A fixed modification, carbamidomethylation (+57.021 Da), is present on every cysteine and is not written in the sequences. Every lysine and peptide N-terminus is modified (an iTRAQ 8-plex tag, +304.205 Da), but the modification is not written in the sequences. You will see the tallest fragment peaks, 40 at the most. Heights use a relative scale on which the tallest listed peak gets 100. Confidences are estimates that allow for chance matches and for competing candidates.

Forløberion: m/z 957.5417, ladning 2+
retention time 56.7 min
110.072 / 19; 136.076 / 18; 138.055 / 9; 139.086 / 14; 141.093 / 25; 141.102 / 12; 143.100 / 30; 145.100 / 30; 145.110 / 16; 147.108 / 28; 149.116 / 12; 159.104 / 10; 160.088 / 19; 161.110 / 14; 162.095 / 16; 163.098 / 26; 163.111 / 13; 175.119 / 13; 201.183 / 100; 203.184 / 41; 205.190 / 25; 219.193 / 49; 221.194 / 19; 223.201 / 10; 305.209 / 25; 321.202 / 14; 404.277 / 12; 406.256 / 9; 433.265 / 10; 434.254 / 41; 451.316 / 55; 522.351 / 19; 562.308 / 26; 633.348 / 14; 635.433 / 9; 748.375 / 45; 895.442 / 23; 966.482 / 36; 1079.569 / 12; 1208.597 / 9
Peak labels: 451.316 [y1 +K]; 522.351 [y2 +A]; 635.433 [y3 +L]; 434.254 [b1 +E]; 562.308 [b2 +Q]; 633.348 [b3 +A]; 748.375 [b4 +D]; 895.442 [b5 +F]; 966.482 [b6 +A]; 1079.569 [b7 +L]; 1208.597 [b8 +E]; 406.256 [a1]; 305.209 [tag ion]
Call: EQADFALEALAK (prob. 0.50); alternatively EQADFAIEALAK (prob. 0.50)
Observed mass: 1913.069 Da

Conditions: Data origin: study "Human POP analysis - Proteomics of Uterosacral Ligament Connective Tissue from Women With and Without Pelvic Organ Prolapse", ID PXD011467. Biological source: Homo sapiens. Conditions of this sample: material: uterosacral ligament connective tissue. The proteins had been digested by trypsin. The instrument in this experiment was Q Exactive.